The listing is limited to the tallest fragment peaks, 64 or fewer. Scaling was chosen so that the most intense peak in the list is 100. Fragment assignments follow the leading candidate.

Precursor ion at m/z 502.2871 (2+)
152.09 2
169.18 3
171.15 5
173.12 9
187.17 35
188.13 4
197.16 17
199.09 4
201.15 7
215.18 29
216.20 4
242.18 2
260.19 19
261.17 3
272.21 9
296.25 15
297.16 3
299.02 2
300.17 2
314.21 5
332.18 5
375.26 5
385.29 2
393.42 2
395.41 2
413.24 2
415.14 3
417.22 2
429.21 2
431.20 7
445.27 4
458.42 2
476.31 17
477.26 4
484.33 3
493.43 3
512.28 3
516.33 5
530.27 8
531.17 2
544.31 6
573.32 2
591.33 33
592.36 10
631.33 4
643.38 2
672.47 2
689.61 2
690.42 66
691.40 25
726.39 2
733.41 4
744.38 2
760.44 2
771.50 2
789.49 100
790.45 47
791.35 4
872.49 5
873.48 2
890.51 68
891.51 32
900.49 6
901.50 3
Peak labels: 187.17 = a2, 197.16 = b2-H2O, 215.18 = b2, 242.18 = y2-H2O, 260.19 = y2, 296.25 = b3-H2O, 314.21 = b3, 375.26 = y3, 413.24 = b4, 476.31 = y4, 477.26 = y4 13C, 573.32 = y5-H2O, 591.33 = y5, 592.36 = y5 13C, 672.47 = y6-H2O, 690.42 = y6, 691.40 = y6 13C, 726.39 = b7-H2O, 744.38 = b7, 771.50 = y7-H2O, 789.49 = y7, 790.45 = y7 13C, 872.49 = y8-H2O, 890.51 = y8, 891.51 = y8 13C
Ranked matches:
#1 ITVVDTDLK (99%)
Modified residues: none; Mass error: -0.1 ppm; Bonds covered: 7 of 8; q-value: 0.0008

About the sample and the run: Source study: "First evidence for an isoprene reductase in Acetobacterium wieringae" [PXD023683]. Conditions of this sample: organism: enrichment culture (Acetobacterium wieringae and Comamonas sp.); material: cells; medium: H2/bicarbonate minimal medium; treatment: no isoprene; time: 10 days. The peptides come from proteins digested with trypsin. The fragmentation method was HCD, and the measurements were made on Orbitrap Fusion Lumos. Low-resolution MS/MS; allow 0.5 m/z on fragment masses.